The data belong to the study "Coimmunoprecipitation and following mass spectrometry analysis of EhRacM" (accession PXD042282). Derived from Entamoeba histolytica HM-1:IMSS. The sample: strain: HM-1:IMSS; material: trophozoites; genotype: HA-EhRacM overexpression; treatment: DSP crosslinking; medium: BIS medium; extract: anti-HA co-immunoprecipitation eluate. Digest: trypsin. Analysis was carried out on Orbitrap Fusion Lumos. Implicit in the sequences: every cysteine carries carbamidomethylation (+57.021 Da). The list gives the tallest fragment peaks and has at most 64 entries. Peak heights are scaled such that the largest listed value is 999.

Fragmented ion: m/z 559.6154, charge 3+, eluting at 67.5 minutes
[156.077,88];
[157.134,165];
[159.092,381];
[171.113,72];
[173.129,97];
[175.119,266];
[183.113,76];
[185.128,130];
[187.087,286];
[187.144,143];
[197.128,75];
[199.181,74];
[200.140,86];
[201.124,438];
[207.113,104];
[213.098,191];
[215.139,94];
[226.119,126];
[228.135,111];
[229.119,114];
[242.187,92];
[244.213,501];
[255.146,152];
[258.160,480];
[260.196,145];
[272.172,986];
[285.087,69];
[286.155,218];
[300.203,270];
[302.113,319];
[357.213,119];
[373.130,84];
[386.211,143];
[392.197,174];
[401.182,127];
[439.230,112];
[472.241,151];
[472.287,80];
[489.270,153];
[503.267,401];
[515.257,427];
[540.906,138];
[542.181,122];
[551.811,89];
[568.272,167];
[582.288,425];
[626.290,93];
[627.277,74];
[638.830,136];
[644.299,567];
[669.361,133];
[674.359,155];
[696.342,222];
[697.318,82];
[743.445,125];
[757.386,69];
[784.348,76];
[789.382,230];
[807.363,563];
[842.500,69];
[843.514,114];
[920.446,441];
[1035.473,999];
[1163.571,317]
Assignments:
159.092,imm(W)
175.119,y1
201.124,int. DI-CO
229.119,int. DI
242.187,int. IK
255.146,y2-NH3
258.160,a2
272.172,y2
286.155,b2
302.113,int. WD
357.213,int. DIK
401.182,b3
472.241,int. DIKD
515.257,y4
582.288,y9++
626.290,y5-H2O
627.277,y5-NH3
638.830,y10++
644.299,y5
696.342,y11++
757.386,b6
789.382,y12++
807.363,y6
920.446,y7
1035.473,y8
1163.571,y9
ID: VWDIKDLYENEPR, probability 0.99
PTMs: none
Monoisotopic mass: 1675.8206 Da
Mass error: +2.3 ppm
Share of listed intensity explained: 61%
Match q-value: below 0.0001
Species: Entamoeba histolytica
Observed mass: 1675.824 Da
Order not shown by the fragments: N10-E11